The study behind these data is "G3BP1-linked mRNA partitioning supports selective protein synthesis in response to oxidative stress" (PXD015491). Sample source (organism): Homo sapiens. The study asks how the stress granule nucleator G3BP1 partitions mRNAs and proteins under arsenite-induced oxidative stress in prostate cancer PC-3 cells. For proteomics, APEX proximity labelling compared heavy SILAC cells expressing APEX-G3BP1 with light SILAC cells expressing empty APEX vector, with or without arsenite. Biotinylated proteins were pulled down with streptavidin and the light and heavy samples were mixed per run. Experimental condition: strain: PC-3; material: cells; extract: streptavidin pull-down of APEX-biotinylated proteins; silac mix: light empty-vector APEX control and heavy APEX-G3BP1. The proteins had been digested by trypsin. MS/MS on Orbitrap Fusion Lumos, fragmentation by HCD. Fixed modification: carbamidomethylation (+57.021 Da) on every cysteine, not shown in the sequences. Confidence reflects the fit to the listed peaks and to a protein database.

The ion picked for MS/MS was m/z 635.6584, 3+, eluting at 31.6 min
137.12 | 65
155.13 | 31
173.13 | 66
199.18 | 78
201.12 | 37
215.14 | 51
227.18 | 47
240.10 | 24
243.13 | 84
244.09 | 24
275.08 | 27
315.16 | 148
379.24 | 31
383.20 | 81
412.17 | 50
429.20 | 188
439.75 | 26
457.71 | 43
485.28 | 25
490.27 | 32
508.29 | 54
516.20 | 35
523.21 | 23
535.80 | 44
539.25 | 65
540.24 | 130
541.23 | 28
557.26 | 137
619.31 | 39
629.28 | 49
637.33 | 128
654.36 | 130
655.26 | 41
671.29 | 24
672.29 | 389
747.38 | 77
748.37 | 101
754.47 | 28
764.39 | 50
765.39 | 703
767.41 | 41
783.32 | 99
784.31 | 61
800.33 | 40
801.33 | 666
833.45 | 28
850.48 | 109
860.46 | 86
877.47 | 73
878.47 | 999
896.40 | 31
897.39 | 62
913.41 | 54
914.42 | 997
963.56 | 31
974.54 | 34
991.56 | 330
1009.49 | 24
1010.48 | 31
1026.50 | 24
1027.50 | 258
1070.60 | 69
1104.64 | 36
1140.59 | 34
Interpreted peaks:
- 155.13: y1 +K(+8.01)
- 315.16: y2 +C
- 429.20: y3 +N
- 557.26: y4 +Q
- 672.29: y5 +D
- 801.33: y6 +E
- 914.42: y7 +L
- 457.71: y7^2+
- 1027.50: y8 +I
- 1140.59: y9 +I
- 379.24: b3 +K(+8.01)LE
- 508.29: b4 +E
- 637.33: b5 +E
- 765.39: b6 +Q
- 383.20: b6^2+
- 878.47: b7 +I
- 991.56: b8 +I
- 1104.64: b9 +L
- 137.12: y1-18
- 412.17: y3-17
- 539.25: y4-18
- 540.24: y4-17
- 655.26: y5-17
- 783.32: y6-18
- 784.31: y6-17
- 896.40: y7-18
- 897.39: y7-17
- 1009.49: y8-18
- 1010.48: y8-17
- 490.27: b4-18
- 619.31: b5-18
- 747.38: b6-18
- 748.37: b6-17
- 860.46: b7-18
- 850.48: a7
- 963.56: a8
- 199.18: internal II-28
- 215.14: internal LE-28
- 227.18: internal II
- 243.13: internal LE
- 244.09: internal DQ
- 275.08: internal NC
- 516.20: internal EEEQ
Candidate sequences:
* K(+8.01)LEEEQIILEDQNCK(+8.01) (99%)
PTMs: a heavy SILAC label on K1 and a heavy SILAC label on K15 | Matched intensity: 88% | Bond coverage: 12 of 14 | Taxon: Homo sapiens | Precursor neutral mass: 1903.953 Da | Order not shown by the fragments: K1-E3